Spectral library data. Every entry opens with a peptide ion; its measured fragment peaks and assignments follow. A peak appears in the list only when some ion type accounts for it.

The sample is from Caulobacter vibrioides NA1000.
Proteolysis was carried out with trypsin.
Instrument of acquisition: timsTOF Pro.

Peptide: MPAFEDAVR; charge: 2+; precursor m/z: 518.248
300.140 : 5 (b3)
316.166 : 3 (internal-PAF)
345.231 : 3 (y3)
348.156 : 3 (internal-AFE)
404.198 : 4 (y7²⁺)
445.206 : 5 (internal-PAFE)
460.254 : 9 (y4)
571.291 : 4 (y5-H2O)
589.292 : 34 (y5)
631.272 : 6 (internal-PAFEDA)
736.361 : 67 (y6)
790.380 : 3 (y7-NH3)
807.396 : 62 (y7)
904.452 : 100 (y8)
Match confidence: 99%

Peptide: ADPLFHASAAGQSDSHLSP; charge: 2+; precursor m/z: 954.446
425.213 : 3 (internal-SHLS)
453.250 : 2 (y4)
544.273 : 7 (b5)
675.802 : 3 (b14-H2O²⁺)
681.329 : 4 (b6)
752.377 : 3 (b7)
839.395 : 2 (b8)
888.412 : 3 (b18-NH3²⁺)
910.433 : 8 (b9)
1227.558 : 2 (y13)
1364.640 : 2 (y14)
1606.742 : 10 (y16-H2O)
1705.800 : 20 (b17)
1721.820 : 11 (y17)
1792.828 : 31 (b18)
1907.892 : 100 (p)
Match confidence: 99%

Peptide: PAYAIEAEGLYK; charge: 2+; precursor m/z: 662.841
258.108 : 3 (internal-AEG)
310.180 : 3 (y2)
332.161 : 30 (b3)
375.204 : 11 (a4)
403.195 : 57 (b4)
423.259 : 2 (y3)
480.280 : 20 (y4)
488.284 : 3 (a5)
516.282 : 23 (b5)
609.323 : 11 (y5)
614.326 : 3 (y11²⁺)
645.331 : 14 (b6)
680.361 : 39 (y6)
791.383 : 8 (y7-H2O)
809.406 : 43 (y7)
845.402 : 3 (b8)
922.491 : 42 (y8)
993.518 : 27 (y9)
1015.518 : 3 (b10)
1156.588 : 26 (y10)
1227.633 : 3 (y11)
1228.630 : 4 (y11 isotope)
1324.679 : 100 (p)
Match confidence: 99%

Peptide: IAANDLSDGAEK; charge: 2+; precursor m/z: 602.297
256.164 : 5 (b3)
258.143 : 2 (y2-H2O)
276.154 : 2 (y2)
301.111 : 6 (internal-AND)
343.158 : 5 (internal-NDL)
372.152 : 10 (internal-AAND)
404.214 : 24 (y4)
457.242 : 4 (a5)
468.211 : 9 (b5-NH3)
485.234 : 16 (b5)
510.237 : 9 (y10²⁺)
519.241 : 19 (y5)
537.243 : 3 (y11-NH3²⁺)
545.753 : 6 (y11²⁺)
588.255 : 10 (y6-H2O)
593.788 : 5 (p-NH3²⁺)
606.271 : 81 (y6)
719.356 : 58 (y7)
817.364 : 3 (y8-NH3)
834.384 : 46 (y8)
930.417 : 6 (y9-H2O)
931.389 : 9 (y9-NH3)
948.426 : 54 (y9)
1001.443 : 15 (y10-H2O)
1002.439 : 16 (y10-NH3)
1019.460 : 100 (y10)
1090.498 : 70 (y11)
Match confidence: 99%